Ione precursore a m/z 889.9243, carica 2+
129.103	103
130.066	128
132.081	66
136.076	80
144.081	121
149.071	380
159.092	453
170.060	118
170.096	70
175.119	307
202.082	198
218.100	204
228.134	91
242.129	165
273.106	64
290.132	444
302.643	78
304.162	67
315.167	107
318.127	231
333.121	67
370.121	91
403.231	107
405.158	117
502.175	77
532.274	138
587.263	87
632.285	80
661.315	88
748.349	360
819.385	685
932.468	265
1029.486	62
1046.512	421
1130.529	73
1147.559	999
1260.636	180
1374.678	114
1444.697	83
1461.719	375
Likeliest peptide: WMSNITNLASEEVER - 0.99
Elemental formula: C75H119N21O27S
Calculated monoisotopic mass: 1777.8305 Da
Bond coverage: 13 of 14
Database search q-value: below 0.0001
Protein match: Ras protein Rab 10 (EmuJ_001176700, A0A068Y118)
Location: 103-117
Protein's organism: Echinococcus multilocularis
Neutral mass: 1777.834 Da
Fragment matches: 159.092 immonium W; 175.119 y1+; 202.082 int SN; 228.134 int NI; 290.132 a2+; 304.162 y2+; 315.167 int SNI; 318.127 b2+; 333.121 int MSN; 403.231 y3+; 405.158 b3+; 502.175 b4-NH3+; 532.274 y4+; 632.285 b5+; 661.315 y5+; 748.349 y6+; 819.385 y7+; 932.468 y8+; 1029.486 y9-NH3+; 1046.512 y9+; 1130.529 y10-NH3+; 1147.559 y10+; 1260.636 y11+; 1374.678 y12+; 1444.697 y13-NH3+; 1461.719 y13+

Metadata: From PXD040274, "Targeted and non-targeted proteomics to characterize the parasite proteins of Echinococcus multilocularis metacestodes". The sample material stems from Echinococcus multilocularis. Sample conditions: material: metacestode vesicle tissue; method: nanoLC C18, Q Exactive, data-dependent label-free. Cleavage enzyme: trypsin. Fragmentation used: HCD.